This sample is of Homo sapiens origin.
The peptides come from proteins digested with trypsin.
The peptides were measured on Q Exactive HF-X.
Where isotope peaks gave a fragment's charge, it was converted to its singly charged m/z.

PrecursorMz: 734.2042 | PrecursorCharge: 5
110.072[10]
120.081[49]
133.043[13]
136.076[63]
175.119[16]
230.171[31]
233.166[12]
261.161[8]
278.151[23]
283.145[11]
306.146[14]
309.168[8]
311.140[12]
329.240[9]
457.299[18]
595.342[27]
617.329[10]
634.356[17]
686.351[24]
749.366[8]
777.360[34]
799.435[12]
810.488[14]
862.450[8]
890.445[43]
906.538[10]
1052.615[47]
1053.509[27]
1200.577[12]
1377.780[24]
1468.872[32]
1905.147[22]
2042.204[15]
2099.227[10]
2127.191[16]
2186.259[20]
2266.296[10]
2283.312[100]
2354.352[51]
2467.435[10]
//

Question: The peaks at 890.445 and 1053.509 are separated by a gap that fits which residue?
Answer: They sit 163.064 apart, and that matches tyrosine (Y) (residue mass 163.063).

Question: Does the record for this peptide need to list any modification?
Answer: Yes. To be listed: a TMT 6/10/11-plex tag on the N-terminus, carbamidomethylation on C3, carbamidomethylation on C4, a TMT 6/10/11-plex tag on K16 and a TMT 6/10/11-plex tag on K24.

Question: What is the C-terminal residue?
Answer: R, that is, arginine.

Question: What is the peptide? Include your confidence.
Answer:
* (+229.16)-VQC(+57.02)C(+57.02)LYFIAPSGHGLK(+229.16)PLDIEFMK(+229.16)R - confident

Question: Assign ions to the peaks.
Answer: 110.07 is imm H, 120.08 is imm F, 133.04 is imm C(cam), 136.08 is imm Y, 175.12 is y1, 230.17 is tag ion, 233.17 is internal-FI-CO, 261.16 is internal-FI, 283.15 is internal-YF-CO, 311.14 is internal-YF, 329.24 is b1, 457.30 is b2, 617.33 is b3, 749.37 is a4, 777.36 is b4, 810.49 is y4, 862.45 is a5, 890.45 is b5, 1052.62 is y6, 1053.51 is b6, 1200.58 is b7, 1377.78 is y9, 1905.15 is y12, 2042.20 is y13, 2099.23 is y14, 2186.26 is y15, 2266.30 is y16-NH3, 2283.31 is y16, 2354.35 is y17, 2467.44 is y18